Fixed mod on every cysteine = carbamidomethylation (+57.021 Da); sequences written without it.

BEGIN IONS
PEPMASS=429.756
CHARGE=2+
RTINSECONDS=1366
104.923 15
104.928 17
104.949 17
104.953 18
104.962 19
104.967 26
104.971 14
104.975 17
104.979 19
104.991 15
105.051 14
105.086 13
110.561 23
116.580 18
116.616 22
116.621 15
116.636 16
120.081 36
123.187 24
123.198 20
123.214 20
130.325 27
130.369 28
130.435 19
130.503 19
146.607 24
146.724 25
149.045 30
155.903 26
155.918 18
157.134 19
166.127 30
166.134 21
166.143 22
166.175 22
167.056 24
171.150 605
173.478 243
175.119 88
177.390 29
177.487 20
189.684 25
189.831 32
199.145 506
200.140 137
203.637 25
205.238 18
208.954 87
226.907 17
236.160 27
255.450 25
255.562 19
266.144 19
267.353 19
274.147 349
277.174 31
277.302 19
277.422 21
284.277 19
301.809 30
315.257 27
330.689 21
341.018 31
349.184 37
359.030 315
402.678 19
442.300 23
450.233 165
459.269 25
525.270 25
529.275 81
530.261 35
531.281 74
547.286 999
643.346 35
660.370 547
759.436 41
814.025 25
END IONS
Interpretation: VVLPTSSR
Est. probability: 99%
Could also be: none
PTMs: none
Order not fixed by the main ion series: none
What each peak is: 175.119 (y1) | 349.184 (y3) | 450.233 (y4) | 547.286 (y5) | 274.147 (y5(2+)) | 660.370 (y6) | 330.689 (y6(2+)) | 759.436 (y7) | 199.145 (b2) | 529.275 (y5-H2O) | 530.261 (y5-NH3) | 643.346 (y6-NH3) | 171.150 (a2)

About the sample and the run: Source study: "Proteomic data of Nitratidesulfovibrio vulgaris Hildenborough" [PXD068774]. The sample under study is from Nitratidesulfovibrio vulgaris str. Hildenborough. The sample: strain: Hildenborough DSM 644; material: whole cell pellet; treatment: no sulfamethoxazole; dose: 0 µM; medium: hydrogen, acetate, sulfate; time: day 31, late stationary phase; extract: tryptic digest of crude extract. Digestion enzyme: trypsin. Acquired on Orbitrap Fusion with HCD.